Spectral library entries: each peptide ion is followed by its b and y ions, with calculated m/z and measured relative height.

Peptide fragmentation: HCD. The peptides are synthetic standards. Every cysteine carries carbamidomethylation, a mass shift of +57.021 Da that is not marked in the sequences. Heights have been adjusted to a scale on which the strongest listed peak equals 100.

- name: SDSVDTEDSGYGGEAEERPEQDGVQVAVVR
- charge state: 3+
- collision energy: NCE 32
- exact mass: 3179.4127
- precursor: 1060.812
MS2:
175.119: 29 y_1
203.066: 53 b_2
290.098: 80 b_3
373.256: 8 y_3
389.167: 10 b_4
444.293: 9 y_4
504.194: 24 b_5
543.361: 6 y_5
605.241: 8 b_6
726.900: 24 y_13++
791.421: 34 y_14++
827.510: 82 y_8
849.311: 8 b_8
855.942: 14 y_15++
891.461: 32 y_16++
942.537: 9 y_9
955.982: 8 y_17++
984.493: 32 y_18++
1013.003: 100 y_19++
1070.595: 13 y_10
1094.535: 23 y_20++
1123.046: 63 y_21++
1166.562: 78 y_22++
1224.075: 71 y_23++
1288.597: 35 y_24++
1296.691: 32 y_12
1339.120: 35 y_25++
1396.634: 46 y_26++
1446.168: 6 y_27++
$$$$

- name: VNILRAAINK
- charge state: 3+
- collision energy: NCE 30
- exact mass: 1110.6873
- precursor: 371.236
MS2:
147.113: 77 y_1
214.119: 47 b_2
261.156: 75 y_2
327.203: 8 b_3
336.711: 16 y_6++
374.240: 13 y_3
393.253: 59 y_7++
445.277: 5 y_4
449.795: 70 y_8++
506.817: 100 y_9++
516.314: 9 y_5
672.415: 11 y_6
738.462: 2 b_7
785.499: 40 y_7
898.583: 1 y_8
$$$$

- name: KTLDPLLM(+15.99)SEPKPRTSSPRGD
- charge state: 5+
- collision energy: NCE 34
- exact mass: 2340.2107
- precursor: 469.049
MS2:
134.045: 10 y_1
191.066: 1 y_2
230.150: 3 b_2
278.160: 3 b_5++
343.234: 16 b_3
399.883: 11 y_11+++
438.220: 1 y_8++
444.220: 2 y_4
458.261: 53 b_4
471.908: 5 y_13+++
486.746: 28 y_9++
520.919: 28 y_14+++
550.794: 6 y_10++
555.314: 27 b_5
558.614: 39 y_15+++
575.319: 3 b_15+++
596.309: 5 y_16+++
599.320: 100 y_11++
628.660: 5 y_17+++
663.842: 11 y_12++
668.398: 10 b_6
707.358: 80 y_13++
719.332: 2 y_7
780.875: 17 y_14++
837.417: 4 y_15++
$$$$

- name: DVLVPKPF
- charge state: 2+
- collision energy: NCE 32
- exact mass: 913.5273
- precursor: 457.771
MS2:
166.086: 16 y_1
215.103: 54 b_2
244.647: 2 y_4++
263.139: 100 y_2
328.187: 20 b_3
375.231: 7 b_7++
391.234: 7 y_3
488.287: 47 y_4
587.355: 12 y_5
700.439: 9 y_6
749.456: 2 b_7
$$$$

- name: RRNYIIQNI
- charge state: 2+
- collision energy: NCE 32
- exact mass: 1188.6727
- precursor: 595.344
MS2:
132.102: 13 y_1
246.145: 37 y_2
295.662: 18 b_4++
313.210: 12 b_2
352.204: 27 b_5++
374.203: 20 y_3
408.746: 34 b_6++
427.252: 9 b_3
472.775: 100 b_7++
487.287: 5 y_4
529.796: 89 b_8++
590.316: 8 b_4
703.400: 16 b_5
816.484: 20 b_6
944.542: 15 b_7
1033.579: 9 y_8
1058.585: 3 b_8
$$$$

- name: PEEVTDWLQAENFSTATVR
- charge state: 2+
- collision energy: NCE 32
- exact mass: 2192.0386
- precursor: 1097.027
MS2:
175.119: 23 y_1
227.103: 61 b_2
356.145: 100 b_3
375.235: 10 y_3
446.272: 9 y_4
455.214: 45 b_4
547.320: 11 y_5
556.261: 15 b_5
634.352: 19 y_6
671.288: 43 b_6
781.420: 12 y_7
857.368: 17 b_7
895.463: 27 y_8
970.452: 4 b_8
1024.506: 33 y_9
1095.543: 60 y_10
1223.601: 78 y_11
1336.686: 63 y_12
1522.765: 35 y_13
1637.792: 21 y_14
1738.839: 28 y_15
1837.908: 6 y_16
$$$$

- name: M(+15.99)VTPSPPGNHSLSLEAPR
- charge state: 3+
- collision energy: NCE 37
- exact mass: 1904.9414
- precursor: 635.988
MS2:
175.119: 8 y_1
247.111: 32 b_2
272.172: 5 y_2
343.209: 12 y_3
348.159: 17 b_3
472.251: 5 y_4
505.275: 4 y_9++
585.336: 4 y_5
590.807: 3 y_11++
639.333: 34 y_12++
672.367: 11 y_6
687.860: 100 y_13++
731.376: 7 y_14++
779.902: 3 y_15++
785.452: 12 y_7
830.426: 2 y_16++
872.484: 20 y_8
1009.543: 9 y_9
1123.585: 3 y_10
1180.607: 7 y_11
1277.660: 24 y_12
1374.712: 6 y_13
1461.745: 4 y_14
$$$$

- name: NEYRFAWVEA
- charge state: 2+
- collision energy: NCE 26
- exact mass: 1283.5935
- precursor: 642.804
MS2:
219.098: 18 y_2
244.093: 8 b_2
318.166: 9 y_3
391.185: 1 b_6++
407.156: 1 b_3
484.225: 19 b_7++
504.245: 3 y_4
533.759: 15 b_8++
563.257: 7 b_4
598.280: 7 b_9++
710.326: 3 b_5
781.363: 33 b_6
878.452: 4 y_7
967.442: 100 b_7
1041.515: 13 y_8
1066.510: 93 b_8
1195.553: 3 b_9
$$$$

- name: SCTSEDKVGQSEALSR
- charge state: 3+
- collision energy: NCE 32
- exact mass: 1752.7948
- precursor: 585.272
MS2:
175.119: 4 y_1
248.070: 40 b_2
262.151: 7 y_2
331.677: 1 y_6++
349.118: 5 b_3
375.235: 7 y_3
446.272: 20 y_4
537.799: 15 y_10++
575.315: 11 y_5
595.312: 22 y_11++
659.833: 16 y_12++
662.347: 30 y_6
703.350: 60 y_13++
753.873: 100 y_14++
790.405: 7 y_7
833.889: 1 y_15++
847.427: 60 y_8
907.383: 1 b_8
946.495: 24 y_9
964.404: 1 b_9
1074.590: 2 y_10
1189.617: 2 y_11
$$$$

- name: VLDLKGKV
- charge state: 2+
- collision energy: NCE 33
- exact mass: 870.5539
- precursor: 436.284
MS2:
118.086: 7 y_1
213.160: 25 b_2
246.181: 7 y_2
272.694: 8 y_5++
303.203: 29 y_3
328.187: 20 b_3
330.208: 9 y_6++
377.745: 2 b_7++
386.750: 24 y_7++
431.298: 39 y_4
441.271: 2 b_4
544.382: 37 y_5
626.387: 2 b_6
659.409: 100 y_6
754.482: 5 b_7
772.493: 64 y_7
$$$$

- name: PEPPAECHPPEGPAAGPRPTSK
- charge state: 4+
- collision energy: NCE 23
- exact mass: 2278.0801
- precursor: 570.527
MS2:
227.103: 26 b_2
454.577: 8 y_14+++
459.692: 1 b_8++
553.607: 3 y_16+++
620.300: 1 y_18+++
621.288: 2 b_6
632.836: 2 y_13++
652.651: 9 y_19+++
681.362: 7 y_14++
685.002: 100 y_20+++
918.377: 2 b_8
$$$$

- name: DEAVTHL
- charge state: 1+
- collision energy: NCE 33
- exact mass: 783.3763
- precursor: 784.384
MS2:
245.077: 30 b_2
269.161: 100 y_2
316.114: 49 b_3
370.208: 62 y_3
415.182: 11 b_4
469.277: 8 y_4
516.230: 10 b_5
540.314: 7 y_5
653.289: 10 b_6
669.357: 3 y_6
$$$$

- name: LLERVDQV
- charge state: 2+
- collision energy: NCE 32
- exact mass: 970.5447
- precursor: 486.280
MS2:
118.086: 20 y_1
227.175: 20 b_2
246.145: 2 y_2
363.711: 2 b_6++
460.240: 1 y_4
512.319: 12 b_4
611.388: 6 b_5
616.341: 11 y_5
726.414: 56 b_6
745.384: 100 y_6
854.473: 31 b_7
858.468: 45 y_7
$$$$

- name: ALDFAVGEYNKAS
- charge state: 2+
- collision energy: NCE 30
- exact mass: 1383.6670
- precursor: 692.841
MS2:
106.050: 5 y_1
177.087: 8 y_2
185.128: 45 b_2
300.155: 100 b_3
305.182: 21 y_3
419.225: 39 y_4
434.214: 4 y_8++
447.224: 21 b_4
518.261: 42 b_5
543.267: 1 y_10++
582.288: 21 y_5
617.329: 15 b_6
711.331: 8 y_6
768.352: 79 y_7
803.393: 3 b_8
867.421: 46 y_8
938.458: 32 y_9
966.457: 2 b_9
1085.526: 14 y_10
1200.553: 24 y_11
1279.632: 1 b_12
$$$$